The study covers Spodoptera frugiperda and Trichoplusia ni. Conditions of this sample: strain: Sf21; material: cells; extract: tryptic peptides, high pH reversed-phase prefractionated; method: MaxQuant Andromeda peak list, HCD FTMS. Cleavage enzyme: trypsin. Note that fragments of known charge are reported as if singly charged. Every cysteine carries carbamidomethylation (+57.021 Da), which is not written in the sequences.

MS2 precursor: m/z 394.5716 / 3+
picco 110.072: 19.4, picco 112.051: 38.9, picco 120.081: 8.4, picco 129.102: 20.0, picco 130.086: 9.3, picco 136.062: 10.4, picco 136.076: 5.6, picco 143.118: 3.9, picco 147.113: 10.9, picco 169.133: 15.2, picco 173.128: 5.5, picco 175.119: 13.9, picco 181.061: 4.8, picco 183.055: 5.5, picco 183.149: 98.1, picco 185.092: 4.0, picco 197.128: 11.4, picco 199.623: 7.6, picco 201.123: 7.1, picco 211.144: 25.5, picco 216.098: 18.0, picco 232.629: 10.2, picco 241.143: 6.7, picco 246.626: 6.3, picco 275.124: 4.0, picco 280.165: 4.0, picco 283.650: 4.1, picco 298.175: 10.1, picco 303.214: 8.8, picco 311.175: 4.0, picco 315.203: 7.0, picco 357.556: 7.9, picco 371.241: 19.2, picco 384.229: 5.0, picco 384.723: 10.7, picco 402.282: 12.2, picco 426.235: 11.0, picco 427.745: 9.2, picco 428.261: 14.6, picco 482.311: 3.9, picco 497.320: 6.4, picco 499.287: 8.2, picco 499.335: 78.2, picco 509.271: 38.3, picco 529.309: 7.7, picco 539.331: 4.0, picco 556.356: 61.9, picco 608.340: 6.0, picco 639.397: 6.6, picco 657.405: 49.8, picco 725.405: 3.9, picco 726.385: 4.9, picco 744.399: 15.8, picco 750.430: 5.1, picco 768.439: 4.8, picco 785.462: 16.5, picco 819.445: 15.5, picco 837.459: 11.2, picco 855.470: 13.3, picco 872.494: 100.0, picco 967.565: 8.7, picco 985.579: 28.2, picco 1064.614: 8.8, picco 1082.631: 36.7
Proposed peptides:
* VPISQTGPVRK (prob. 99%)
Formula: C52H92N16O15
Explained intensity: 69%
Bonds covered: 10 of 10
Order not shown by the fragments: none
Peak identities:
- y1-18, 129.102
- y1-17, 130.086
- y1, 147.113
- a2, 169.133
- int IS-28, 173.128
- int PI-28, 183.149
- b2, 197.128
- int IS, 201.123
- int PI, 211.144
- int SQ, 216.098
- int PIS-18, 280.165
- int PIS, 298.175
- y2, 303.214
- y7-18^2+, 384.229
- y7-17^2+, 384.723
- y3, 402.282
- int PISQ, 426.235
- y8-18^2+, 427.745
- y4-17, 482.311
- y4, 499.335
- y5-17, 539.331
- y5, 556.356
- b6-18, 608.340
- y6-18, 639.397
- y6, 657.405
- y7-17, 768.439
- y7, 785.462
- y8-17, 855.470
- y8, 872.494
- y9-18, 967.565
- y9, 985.579
- y10-18, 1064.614
- y10, 1082.631